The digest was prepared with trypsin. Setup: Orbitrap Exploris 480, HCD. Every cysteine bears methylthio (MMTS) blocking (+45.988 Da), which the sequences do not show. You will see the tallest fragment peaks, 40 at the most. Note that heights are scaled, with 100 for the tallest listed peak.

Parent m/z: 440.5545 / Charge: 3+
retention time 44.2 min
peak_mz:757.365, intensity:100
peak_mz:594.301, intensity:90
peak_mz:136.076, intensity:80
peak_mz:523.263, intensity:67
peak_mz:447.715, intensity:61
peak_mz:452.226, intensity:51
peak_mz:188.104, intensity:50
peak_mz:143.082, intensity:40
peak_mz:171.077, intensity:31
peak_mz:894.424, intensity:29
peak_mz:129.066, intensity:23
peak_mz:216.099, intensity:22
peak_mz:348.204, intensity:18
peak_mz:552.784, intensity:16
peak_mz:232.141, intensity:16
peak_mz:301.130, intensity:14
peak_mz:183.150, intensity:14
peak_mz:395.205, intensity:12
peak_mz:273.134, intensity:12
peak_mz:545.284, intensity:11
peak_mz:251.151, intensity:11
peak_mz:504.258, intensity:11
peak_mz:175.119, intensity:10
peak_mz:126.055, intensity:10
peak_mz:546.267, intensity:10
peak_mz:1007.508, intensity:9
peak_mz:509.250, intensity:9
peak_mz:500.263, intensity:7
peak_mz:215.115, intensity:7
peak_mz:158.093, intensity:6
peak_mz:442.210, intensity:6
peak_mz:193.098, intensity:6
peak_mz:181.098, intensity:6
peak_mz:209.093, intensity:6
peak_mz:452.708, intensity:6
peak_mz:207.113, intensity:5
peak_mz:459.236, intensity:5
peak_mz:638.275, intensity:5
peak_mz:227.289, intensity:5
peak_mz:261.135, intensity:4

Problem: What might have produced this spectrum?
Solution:
#1 NTPLHYAAGYGR (firm)

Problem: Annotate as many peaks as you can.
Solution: [(129.066, "int. AG"), (136.076, "imm. Y"), (143.082, "int. AA"), (158.093, "y1-NH3"), (175.119, "y1"), (188.104, "a2"), (215.115, "y2-NH3"), (216.099, "b2"), (232.141, "y2"), (251.151, "int. LH"), (273.134, "int. HY-CO"), (301.130, "int. HY"), (348.204, "int. PLH"), (395.205, "y3"), (447.715, "y8++"), (452.226, "y4"), (504.258, "y9++"), (523.263, "y5"), (545.284, "b5-H2O"), (546.267, "b5-NH3"), (552.784, "y10++"), (594.301, "y6"), (757.365, "y7"), (894.424, "y8"), (1007.508, "y9")]

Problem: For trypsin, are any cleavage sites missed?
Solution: Zero.

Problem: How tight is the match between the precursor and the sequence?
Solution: Referenced to the computed m/z of 440.5546, the error is -0.1 ppm.